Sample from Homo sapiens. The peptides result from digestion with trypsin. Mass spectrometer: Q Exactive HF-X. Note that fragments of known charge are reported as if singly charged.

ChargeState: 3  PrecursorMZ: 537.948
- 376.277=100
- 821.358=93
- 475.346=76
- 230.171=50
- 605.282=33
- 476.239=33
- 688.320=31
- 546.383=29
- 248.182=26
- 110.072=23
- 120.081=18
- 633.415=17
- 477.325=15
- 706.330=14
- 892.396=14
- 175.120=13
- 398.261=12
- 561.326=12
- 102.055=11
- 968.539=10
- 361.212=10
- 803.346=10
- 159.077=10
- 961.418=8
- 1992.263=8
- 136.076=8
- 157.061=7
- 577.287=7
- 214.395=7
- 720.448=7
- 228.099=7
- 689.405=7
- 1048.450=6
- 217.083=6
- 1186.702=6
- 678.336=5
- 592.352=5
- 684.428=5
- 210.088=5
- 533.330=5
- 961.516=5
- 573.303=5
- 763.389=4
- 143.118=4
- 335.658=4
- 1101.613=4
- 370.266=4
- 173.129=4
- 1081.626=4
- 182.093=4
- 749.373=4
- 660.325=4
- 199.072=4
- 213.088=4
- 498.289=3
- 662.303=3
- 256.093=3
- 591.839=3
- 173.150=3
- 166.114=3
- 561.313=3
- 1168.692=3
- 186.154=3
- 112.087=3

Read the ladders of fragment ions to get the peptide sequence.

The neutral mass is 1610.822 Da for the 3+ precursor at m/z 537.948.

With water plus a proton (19.018) as the starting point, the y ladder from the C-terminus reads:
y1 376.277: +357.259 = K(+229.16)
y2 475.346: +99.069 = V
y3 546.383: +71.037 = A
y4 633.415: +87.032 = S
y5 720.448: +87.033 = S
The last y ion falls 891.38 short of MH+, which corresponds to a gap (residues unknown)

b series (read from the N-terminus; start 1.007, a proton):
b1 361.212: +360.205 = M with the terminal +229.16
b2 476.239: +115.027 = D
b3 605.282: +129.043 = E
b4 706.330: +101.048 = T
b5 821.358: +115.028 = D
b6 892.396: +71.038 = A

The peptide (tmt)-MDETDASSAVK(tmt) is the match, with a theoretical mass of 1610.823 Da.

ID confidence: 99%
Marked peaks: imm(E) at 102.055, AS internal at 159.077, TD-H2O internal at 199.072, TD internal at 217.083, intact tag at 230.171, b1 at 361.212, y1 at 376.277, y2 at 475.346, b2 at 476.239, y3 at 546.383, a3 at 577.287, b3 at 605.282, y4 at 633.415, a4 at 678.336, b4-H2O at 688.320, b4 at 706.330, y5 at 720.448, b5-H2O at 803.346, b5 at 821.358, b6 at 892.396, b7-H2O at 961.418, b8-H2O at 1048.450